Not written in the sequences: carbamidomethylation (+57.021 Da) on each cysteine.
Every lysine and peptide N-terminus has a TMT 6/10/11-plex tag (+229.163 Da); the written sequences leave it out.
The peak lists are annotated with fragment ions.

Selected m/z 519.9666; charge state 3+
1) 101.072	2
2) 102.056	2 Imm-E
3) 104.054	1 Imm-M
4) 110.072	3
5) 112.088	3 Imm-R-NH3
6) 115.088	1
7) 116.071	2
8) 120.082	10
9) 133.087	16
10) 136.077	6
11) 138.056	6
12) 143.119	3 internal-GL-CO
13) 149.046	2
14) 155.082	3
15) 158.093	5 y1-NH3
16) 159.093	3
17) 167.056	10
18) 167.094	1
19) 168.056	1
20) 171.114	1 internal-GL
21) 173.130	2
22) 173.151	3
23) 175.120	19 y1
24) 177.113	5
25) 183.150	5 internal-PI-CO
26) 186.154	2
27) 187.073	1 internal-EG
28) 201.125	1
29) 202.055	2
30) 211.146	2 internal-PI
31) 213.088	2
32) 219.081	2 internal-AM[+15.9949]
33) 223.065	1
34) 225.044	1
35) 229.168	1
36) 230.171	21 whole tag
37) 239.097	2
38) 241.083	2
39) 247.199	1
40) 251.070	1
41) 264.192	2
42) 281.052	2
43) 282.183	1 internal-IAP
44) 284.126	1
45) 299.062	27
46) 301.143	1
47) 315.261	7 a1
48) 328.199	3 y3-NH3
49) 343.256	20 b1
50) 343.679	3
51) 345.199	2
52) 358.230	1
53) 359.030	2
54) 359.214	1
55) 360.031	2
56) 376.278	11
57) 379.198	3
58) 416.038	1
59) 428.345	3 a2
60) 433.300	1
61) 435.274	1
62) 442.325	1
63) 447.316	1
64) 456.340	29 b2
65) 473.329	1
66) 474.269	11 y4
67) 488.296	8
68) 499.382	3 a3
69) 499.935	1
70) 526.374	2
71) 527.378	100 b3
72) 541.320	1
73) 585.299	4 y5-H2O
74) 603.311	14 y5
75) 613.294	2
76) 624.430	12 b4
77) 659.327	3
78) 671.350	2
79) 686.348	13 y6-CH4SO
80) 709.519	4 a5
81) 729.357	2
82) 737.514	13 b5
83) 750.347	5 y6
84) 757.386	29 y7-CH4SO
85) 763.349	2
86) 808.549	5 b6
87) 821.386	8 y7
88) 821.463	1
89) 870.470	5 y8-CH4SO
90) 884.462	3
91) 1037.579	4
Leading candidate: LIAPIAM[+15.9949]EEGLR 99%
Modifications: oxidation on M7; Monoisotopic mass: 1556.8799 Da; Precursor mass error: -1.2 ppm; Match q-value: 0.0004; Order taken from the database: E9-L11

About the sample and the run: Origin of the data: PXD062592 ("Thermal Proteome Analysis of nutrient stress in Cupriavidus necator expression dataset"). The sample is from Cupriavidus necator H16. Sample conditions: strain: H16; material: cells. Proteolytic enzyme: trypsin. Note that the instrument was Q Exactive. Where isotope peaks gave a fragment's charge, it was converted to its singly charged m/z.